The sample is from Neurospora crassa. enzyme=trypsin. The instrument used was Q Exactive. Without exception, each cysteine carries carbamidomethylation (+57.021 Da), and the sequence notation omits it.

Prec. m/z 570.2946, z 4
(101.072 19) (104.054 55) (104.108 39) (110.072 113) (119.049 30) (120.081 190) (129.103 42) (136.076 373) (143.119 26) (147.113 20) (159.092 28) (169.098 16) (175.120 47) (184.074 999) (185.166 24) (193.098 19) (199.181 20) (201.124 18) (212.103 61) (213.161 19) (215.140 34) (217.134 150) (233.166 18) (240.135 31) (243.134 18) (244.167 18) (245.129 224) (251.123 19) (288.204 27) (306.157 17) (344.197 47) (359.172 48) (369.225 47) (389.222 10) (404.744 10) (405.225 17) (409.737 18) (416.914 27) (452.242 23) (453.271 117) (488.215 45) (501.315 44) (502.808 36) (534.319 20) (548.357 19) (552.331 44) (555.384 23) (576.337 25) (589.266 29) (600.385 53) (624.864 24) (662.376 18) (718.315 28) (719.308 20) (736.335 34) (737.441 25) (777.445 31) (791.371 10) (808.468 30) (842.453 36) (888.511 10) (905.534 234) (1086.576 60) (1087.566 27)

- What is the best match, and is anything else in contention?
  PNFETFMYPFVPAHVTRPK
Conf.: 0.99
Runners-up: -

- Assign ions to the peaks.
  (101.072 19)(none) (104.054 55)(imm M) (104.108 39)(none) (110.072 113)(imm H) (119.049 30)(none) (120.081 190)(imm F) (129.103 42)(y1-H2O) (136.076 373)(imm Y) (143.119 26)(none) (147.113 20)(y1) (159.092 28)(none) (169.098 16)(int PA) (175.120 47)(none) (184.074 999)(none) (185.166 24)(none) (193.098 19)(none) (199.181 20)(none) (201.124 18)(int VT) (212.103 61)(b2) (213.161 19)(none) (215.140 34)(none) (217.134 150)(int PF-CO) (233.166 18)(none) (240.135 31)(none) (243.134 18)(none) (244.167 18)(y2) (245.129 224)(int PF) (251.123 19)(none) (288.204 27)(none) (306.157 17)(int PAH) (344.197 47)(int PFV) (359.172 48)(b3) (369.225 47)(y6++) (389.222 10)(none) (404.744 10)(y7++) (405.225 17)(int VPAH) (409.737 18)(none) (416.914 27)(y11+++) (452.242 23)(none) (453.271 117)(y8++) (488.215 45)(b4) (501.315 44)(y4) (502.808 36)(y9++) (534.319 20)(none) (548.357 19)(none) (552.331 44)(none) (555.384 23)(none) (576.337 25)(y10++) (589.266 29)(b5) (600.385 53)(y5) (624.864 24)(y11++) (662.376 18)(int PAHVTR) (718.315 28)(b6-H2O) (719.308 20)(b6-NH3) (736.335 34)(b6) (737.441 25)(y6) (777.445 31)(none) (791.371 10)(none) (808.468 30)(none) (842.453 36)(none) (888.511 10)(y8-NH3) (905.534 234)(y8) (1086.576 60)(none) (1087.566 27)(none)

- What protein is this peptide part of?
  Cleavage and polyadenylation specificity factor subunit 5 (NCU09014, Q7S0R9), residues 148 to 166.

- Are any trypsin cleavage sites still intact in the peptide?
  It has none.